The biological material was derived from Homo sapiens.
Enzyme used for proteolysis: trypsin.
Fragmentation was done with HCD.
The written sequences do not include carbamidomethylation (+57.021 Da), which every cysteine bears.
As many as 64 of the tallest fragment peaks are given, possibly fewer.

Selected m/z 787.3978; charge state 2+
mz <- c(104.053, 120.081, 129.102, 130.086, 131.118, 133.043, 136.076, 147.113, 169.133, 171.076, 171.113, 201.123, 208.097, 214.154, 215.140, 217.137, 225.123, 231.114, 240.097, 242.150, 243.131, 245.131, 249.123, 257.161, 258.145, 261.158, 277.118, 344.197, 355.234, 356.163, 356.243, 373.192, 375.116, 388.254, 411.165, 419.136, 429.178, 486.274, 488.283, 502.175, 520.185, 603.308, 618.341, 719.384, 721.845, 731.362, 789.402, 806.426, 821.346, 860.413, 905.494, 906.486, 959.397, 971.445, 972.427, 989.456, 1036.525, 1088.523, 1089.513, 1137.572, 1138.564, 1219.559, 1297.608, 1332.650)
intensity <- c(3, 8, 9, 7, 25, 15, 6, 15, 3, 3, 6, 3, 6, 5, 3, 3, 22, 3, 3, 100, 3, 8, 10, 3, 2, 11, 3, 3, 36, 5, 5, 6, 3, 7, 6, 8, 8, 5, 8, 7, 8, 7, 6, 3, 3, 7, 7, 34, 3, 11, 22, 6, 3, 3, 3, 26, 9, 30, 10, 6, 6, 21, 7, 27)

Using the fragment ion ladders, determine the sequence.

Precursor m/z 787.3978 at 2+ works out to 1572.781 Da neutral mass.

y series from the C-terminal end, starting value H2O + H+ (19.018):
y1 147.113: +128.095 = K
y2 261.158: +114.045 = N
y4 488.283: +227.125 = tentatively A + R, or L/I + N, or Q + V, order unknown
y5 603.308: +115.025 = D
y6 731.362: +128.054 = Q
y7 860.413: +129.051 = E
y8 989.456: +129.043 = E
y9 1088.523: +99.067 = V
y10 1219.559: +131.036 = M
y11 1332.650: +113.091 = L/I
Spacing between the final y ion and MH+: 241.14 = tentatively L/I + Q, order unknown

b ladder from the N-terminus, baseline proton = 1.007:
b2 242.150: +241.143 = tentatively L/I + Q, order unknown
b3 355.234: +113.084 = L/I
b4 486.274: +131.040 = M

Together the steps give <gap 241.143>LMVEEQD<gap 227.125>NK, with each open stretch written as its mass. L = Leu or Ile.

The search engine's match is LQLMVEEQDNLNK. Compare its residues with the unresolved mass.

LQ weighs 241.143, for the gap of 241.143.
NL weighs 227.127, for the gap of 227.125.
Peptide mass: 1572.782 Da (calculated).

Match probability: 99%
Annotation:
104.053 imm M
129.102 y1-H2O
130.086 y1-NH3
147.113 y1
214.154 a2
217.137 internal-LM-CO
225.123 b2-NH3
231.114 internal-MV
242.150 b2
245.131 internal-LM
261.158 y2
355.234 b3
373.192 internal-QLM
486.274 b4
488.283 y4
502.175 internal-EEQD
603.308 y5
721.845 y12-H2O 2+
731.362 y6
860.413 y7
971.445 y8-H2O
972.427 y8-NH3
989.456 y8
1088.523 y9
1219.559 y10
1332.650 y11